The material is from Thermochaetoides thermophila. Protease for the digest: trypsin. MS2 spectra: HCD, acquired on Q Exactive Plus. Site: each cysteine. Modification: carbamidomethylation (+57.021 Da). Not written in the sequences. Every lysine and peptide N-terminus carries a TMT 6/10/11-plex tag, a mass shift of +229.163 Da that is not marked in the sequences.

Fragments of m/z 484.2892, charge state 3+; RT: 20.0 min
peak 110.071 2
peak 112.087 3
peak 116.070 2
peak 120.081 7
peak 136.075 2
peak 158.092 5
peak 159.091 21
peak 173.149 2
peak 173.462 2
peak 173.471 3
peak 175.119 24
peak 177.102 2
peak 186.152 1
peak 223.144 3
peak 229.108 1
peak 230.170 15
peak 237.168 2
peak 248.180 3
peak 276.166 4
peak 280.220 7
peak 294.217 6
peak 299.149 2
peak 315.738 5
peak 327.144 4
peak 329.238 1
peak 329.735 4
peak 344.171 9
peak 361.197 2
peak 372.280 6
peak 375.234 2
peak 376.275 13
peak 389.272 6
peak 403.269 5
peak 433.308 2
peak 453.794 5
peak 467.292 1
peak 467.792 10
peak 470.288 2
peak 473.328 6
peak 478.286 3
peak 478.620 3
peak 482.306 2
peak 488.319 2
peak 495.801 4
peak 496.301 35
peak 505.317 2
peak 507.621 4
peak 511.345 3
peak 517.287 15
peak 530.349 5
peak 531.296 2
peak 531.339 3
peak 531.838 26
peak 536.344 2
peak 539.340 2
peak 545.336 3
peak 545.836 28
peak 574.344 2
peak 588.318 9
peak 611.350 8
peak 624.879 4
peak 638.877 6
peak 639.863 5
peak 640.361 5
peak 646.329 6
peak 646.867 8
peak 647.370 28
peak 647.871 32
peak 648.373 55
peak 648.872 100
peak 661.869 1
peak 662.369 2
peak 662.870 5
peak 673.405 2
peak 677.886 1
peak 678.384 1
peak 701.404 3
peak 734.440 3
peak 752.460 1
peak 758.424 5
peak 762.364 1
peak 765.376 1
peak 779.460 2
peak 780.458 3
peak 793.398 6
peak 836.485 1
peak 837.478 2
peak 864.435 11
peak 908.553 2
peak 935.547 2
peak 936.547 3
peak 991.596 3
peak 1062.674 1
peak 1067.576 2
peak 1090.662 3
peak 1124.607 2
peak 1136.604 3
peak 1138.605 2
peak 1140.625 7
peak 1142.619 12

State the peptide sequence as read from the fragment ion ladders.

Precursor m/z = 484.2892, charge = 3+, neutral mass = 1449.846 Da.

Reading from the C-terminal end, the y series starts at water plus a proton (19.018):
y1 175.119: +156.101 = R
y2 361.197: +186.078 = W
y(n) 517.287: +156.090 = possibly R, or G + V (order not shown)
y(n) 646.329: +129.042 = E
y(n) 793.398: +147.069 = F
y(n) 864.435: +71.037 = A
What remains between the final y ion and the whole peptide (MH+)? 586.42 = K(+229.16) with the terminal +229.16

b series, reading in from the N-terminus, initial value a proton (1.007):
b(n) 991.596: +990.589 = a stretch that the mass alone does not identify
b(n) 1090.662: +99.066 = V
Gap from the last b ion to MH+ - H2O: 342.18 = possibly R + W (order not shown)

Given the precursor mass, the b ion at 991.596 and the y ion at 517.287 break bonds that are 57.02 apart: G

The peptide KAFEGVWR is the match, with a theoretical mass of 1449.850 Da.

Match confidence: confident
Fragment annotation:
- 112.087: immonium R-NH3
- 120.081: immonium F
- 158.092: y1-NH3
- 159.091: immonium W
- 175.119: y1
- 230.170: whole tag
- 294.217: b1(2+)
- 329.735: b2(2+)
- 344.171: y2-NH3
- 361.197: y2
- 403.269: b3(2+)
- 467.792: b4(2+)
- 478.286: parent-H2O(3+)
- 478.620: parent-H2O(3+) isotope
- 496.301: b5(2+)
- 517.287: y4
- 545.836: b6(2+)
- 638.877: b7(2+)
- 646.329: y5
- 793.398: y6
- 864.435: y7
- 991.596: b5
- 1062.674: a6
- 1090.662: b6